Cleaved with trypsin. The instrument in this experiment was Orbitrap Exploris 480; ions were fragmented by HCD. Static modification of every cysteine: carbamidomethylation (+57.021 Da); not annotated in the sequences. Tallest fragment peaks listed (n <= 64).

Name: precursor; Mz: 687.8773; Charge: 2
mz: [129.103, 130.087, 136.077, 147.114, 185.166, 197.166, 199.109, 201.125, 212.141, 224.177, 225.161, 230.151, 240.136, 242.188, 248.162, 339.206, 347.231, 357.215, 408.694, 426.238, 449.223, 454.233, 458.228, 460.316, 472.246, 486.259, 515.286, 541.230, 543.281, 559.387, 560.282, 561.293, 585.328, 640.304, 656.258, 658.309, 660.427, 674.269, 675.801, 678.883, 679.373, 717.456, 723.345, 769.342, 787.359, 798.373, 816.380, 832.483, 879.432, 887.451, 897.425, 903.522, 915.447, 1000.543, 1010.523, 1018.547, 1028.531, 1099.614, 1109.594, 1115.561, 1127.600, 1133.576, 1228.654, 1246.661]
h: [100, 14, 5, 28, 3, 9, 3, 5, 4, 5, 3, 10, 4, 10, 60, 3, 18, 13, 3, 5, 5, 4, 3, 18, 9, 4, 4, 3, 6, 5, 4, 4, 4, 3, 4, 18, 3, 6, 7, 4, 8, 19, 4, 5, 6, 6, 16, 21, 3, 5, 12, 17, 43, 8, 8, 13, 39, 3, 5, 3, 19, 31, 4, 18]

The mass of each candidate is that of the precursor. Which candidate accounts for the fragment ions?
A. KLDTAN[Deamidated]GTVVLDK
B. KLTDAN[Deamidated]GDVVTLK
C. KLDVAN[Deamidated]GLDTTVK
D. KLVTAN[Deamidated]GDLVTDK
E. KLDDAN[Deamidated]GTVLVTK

E (KLDDAN[Deamidated]GTVLVTK). Per candidate, the matched b and y ions number 8 for A, 12 for B, 9 for C, 5 for D and 24 for E.

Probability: 99%
Ions assigned:
| m/z | ion |
|---|---|
| 129.103 | y1-H2O |
| 248.162 | y2 |
| 915.447 | b9 |
| 1028.531 | b10 |
| 1133.576 | y11 |
| 147.114 | y1 |
| 832.483 | y8 |
| 1127.600 | b11 |
| 717.456 | y7 |
| 658.309 | b6 |
| 460.316 | y4 |
| 347.231 | y3 |
| 1246.661 | y12 |
| 903.522 | y9 |
| 816.380 | b8 |
| 130.087 | y1-NH3 |
| 1018.547 | y10 |
| 357.215 | b3 |
| 242.188 | b2 |
| 230.151 | y2-H2O |
| 472.246 | b4 |
| 679.373 | p-NH3^2 |
| 1010.523 | b10-H2O |
| 1000.543 | y10-H2O |
| 798.373 | b8-H2O |
| 543.281 | b5 |
| 887.451 | a9 |
| 559.387 | y5 |
| 224.177 | b2-H2O |
| 449.223 | b9-H2O^2 |
| 1109.594 | b11-H2O |
| 201.125 | internal-TV |
| 1228.654 | b12 |
| 515.286 | a5 |
| 454.233 | b4-H2O |
| 678.883 | p-H2O^2 |
| 408.694 | b8^2 |
| 458.228 | b9^2 |
| 640.304 | b6-H2O |
| 339.206 | b3-H2O |
| 225.161 | b2-NH3 |
| 1099.614 | a11 |
| 660.427 | y6 |
| 1115.561 | y11-H2O |